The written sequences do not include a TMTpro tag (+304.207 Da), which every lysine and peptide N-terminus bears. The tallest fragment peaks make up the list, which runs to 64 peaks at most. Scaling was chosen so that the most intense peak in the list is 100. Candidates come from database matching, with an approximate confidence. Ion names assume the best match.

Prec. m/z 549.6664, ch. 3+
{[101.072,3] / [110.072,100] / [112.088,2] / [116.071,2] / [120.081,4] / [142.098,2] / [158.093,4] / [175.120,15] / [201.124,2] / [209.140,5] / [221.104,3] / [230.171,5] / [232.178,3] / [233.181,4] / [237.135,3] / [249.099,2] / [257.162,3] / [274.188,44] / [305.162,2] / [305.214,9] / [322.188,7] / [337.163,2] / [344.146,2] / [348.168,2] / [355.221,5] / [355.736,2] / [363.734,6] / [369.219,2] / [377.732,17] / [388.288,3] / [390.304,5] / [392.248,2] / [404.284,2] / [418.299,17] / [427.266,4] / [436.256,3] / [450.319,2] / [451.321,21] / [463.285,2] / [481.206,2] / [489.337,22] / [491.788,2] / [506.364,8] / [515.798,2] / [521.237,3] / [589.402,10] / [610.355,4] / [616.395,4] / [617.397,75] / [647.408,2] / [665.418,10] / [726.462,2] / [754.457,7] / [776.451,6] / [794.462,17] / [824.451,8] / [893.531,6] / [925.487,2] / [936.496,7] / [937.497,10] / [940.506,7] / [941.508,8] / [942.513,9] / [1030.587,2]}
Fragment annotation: 110.072 immonium H; 617.397 b3; 489.337 b2; 451.321 y1; 418.299 b1; 377.732 b4++; 794.462 y4; 665.418 y3; 589.402 a3; 305.214 tag ion; 754.457 b4; 893.531 y5; 776.451 y4-H2O; 209.140 int(HV-CO); 390.304 a1; 427.266 b5++; 237.135 int(HV); 101.072 immonium Q; 344.146 int(VED); 726.462 a4; 481.206 int(HVED); 337.163 int(AQH); 1030.587 y6; 369.219 b4-NH3++; 515.798 y6++; 647.408 y3-H2O; 491.788 b6++
Call: IAQHVEDVK (0.99)
PTMs: only the fixed ones
Share of listed intensity explained: 64%
Bonds covered: 7 of 8
Source protein: Syntaxin-2 (Stx2, Q00262)
Protein positions: 47-55
Neutral mass: 1645.977 Da
Order taken from the database: D7-V8

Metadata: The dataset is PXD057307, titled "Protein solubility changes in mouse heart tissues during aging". Source organism: Mus musculus. The sample: material: heart tissue; fraction: 31. Cleaved with trypsin. Which instrument and fragmentation? Q Exactive HF and HCD.